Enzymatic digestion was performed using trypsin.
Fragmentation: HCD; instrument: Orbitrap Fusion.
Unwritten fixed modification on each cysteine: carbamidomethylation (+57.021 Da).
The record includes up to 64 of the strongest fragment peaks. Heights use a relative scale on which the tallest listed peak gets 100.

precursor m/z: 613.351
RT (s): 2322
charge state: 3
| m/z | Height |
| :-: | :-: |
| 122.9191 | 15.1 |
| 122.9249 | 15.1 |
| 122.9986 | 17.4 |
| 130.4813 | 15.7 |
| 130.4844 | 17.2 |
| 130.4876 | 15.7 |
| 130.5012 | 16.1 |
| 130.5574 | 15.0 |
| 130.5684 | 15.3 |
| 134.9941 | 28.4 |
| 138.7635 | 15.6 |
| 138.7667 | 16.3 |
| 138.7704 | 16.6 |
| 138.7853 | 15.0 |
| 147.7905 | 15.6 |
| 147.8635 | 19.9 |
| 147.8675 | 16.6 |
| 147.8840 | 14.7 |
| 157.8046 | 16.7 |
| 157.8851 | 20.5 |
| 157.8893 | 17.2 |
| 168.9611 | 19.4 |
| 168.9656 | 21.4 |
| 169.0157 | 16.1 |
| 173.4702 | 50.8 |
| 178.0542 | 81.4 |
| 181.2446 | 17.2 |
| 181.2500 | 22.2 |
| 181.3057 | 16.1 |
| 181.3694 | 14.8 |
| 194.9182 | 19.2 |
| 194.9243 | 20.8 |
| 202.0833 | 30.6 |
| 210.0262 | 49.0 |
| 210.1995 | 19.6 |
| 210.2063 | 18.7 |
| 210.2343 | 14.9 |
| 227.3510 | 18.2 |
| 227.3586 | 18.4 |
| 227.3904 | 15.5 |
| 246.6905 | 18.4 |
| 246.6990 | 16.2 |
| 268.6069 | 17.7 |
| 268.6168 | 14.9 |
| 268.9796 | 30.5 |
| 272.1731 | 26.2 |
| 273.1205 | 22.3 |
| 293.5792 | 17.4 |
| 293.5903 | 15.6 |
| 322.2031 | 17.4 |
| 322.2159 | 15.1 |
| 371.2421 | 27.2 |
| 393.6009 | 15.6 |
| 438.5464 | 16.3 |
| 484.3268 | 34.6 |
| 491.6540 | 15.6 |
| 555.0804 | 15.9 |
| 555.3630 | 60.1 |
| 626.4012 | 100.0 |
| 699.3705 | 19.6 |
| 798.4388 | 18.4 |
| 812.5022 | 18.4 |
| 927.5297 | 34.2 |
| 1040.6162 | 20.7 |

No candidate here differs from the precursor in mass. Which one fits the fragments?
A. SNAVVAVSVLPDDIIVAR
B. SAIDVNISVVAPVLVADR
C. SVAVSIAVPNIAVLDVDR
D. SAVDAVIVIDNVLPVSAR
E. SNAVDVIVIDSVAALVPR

Answer: E (SNAVDVIVIDSVAALVPR). Matched b and y ions by option: 2 for A, 0 for B, 0 for C, 0 for D and 12 for E.

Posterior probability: 0.99
Explained peaks: 202.0833 (b2); 272.1731 (y2); 273.1205 (b3); 371.2421 (y3); 484.3268 (y4); 555.3630 (y5); 626.4012 (y6); 699.3705 (b7); 798.4388 (b8); 812.5022 (y8); 927.5297 (y9); 1040.6162 (y10)